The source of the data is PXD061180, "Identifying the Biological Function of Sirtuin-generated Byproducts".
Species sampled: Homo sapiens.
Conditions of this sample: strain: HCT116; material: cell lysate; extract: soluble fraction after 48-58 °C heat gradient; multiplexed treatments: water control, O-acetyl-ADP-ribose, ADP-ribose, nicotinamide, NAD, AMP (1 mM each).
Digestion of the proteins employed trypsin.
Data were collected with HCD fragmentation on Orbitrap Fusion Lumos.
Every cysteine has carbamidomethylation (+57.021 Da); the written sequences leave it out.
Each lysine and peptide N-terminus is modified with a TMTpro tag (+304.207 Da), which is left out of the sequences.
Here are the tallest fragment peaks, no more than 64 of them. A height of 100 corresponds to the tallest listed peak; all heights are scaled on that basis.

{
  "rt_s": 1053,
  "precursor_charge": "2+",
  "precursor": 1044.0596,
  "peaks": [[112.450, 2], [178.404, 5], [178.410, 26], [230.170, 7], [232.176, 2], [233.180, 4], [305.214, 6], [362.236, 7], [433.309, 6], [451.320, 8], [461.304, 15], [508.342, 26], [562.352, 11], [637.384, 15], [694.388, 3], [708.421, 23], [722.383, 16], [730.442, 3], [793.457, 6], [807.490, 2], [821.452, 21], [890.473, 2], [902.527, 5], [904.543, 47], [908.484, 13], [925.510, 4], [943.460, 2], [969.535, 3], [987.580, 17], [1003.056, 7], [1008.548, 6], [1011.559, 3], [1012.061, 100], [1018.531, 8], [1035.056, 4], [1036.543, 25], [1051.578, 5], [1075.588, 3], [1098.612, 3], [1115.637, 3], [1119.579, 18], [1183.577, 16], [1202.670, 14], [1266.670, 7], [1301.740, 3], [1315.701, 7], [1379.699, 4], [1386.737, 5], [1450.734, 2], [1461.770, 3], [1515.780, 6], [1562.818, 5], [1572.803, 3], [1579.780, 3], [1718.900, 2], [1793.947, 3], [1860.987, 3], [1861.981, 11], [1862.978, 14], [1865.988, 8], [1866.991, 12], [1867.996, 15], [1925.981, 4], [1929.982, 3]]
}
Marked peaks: 451.320 is y1+ | 508.342 is y2+ | 637.384 is y3+ | 708.421 is y4+ | 807.490 is y5+ | 904.543 is y6+ | 1051.578 is y7+ | 1266.670 is y9+ | 362.236 is b1+ | 461.304 is b2+ | 562.352 is b3+ | 722.383 is b4+ | 821.452 is b5+ | 908.484 is b6+ | 1036.543 is b7+ | 1183.577 is b8+ | 1379.699 is b10+ | 1450.734 is b11+ | 1579.780 is b12+ | 987.580 is y7-CH4SO+ | 1115.637 is y8-CH4SO+ | 1202.670 is y9-CH4SO+ | 1301.740 is y10-CH4SO+ | 1461.770 is y11-CH4SO+ | 1562.818 is y12-CH4SO+ | 890.473 is b6-H2O+ | 1018.531 is b7-H2O+ | 1119.579 is b8-CH4SO+ | 1315.701 is b10-CH4SO+ | 1386.737 is b11-CH4SO+ | 1515.780 is b12-CH4SO+ | 1572.803 is b13-CH4SO+ | 433.309 is a2+ | 694.388 is a4+ | 793.457 is a5+ | 1008.548 is a7+ | 1012.061 is precursor-CH4SO++ | 1035.056 is precursor-H2O++ | 305.214 is intact tag
What it could be:
  GVTCVSQM(ox)PVAEGK (0.99)
Molecular formula: C76[13C]14H153N19[15N]4O28S2 | Error: -0.1 ppm | Explained intensity: 76% | From protein: Mediator of RNA polymerase II transcription subunit 20 (MED20, Q9H944) | Protein positions: 2-15 | Precursor neutral mass: 2086.105 Da | Order not shown by the fragments: none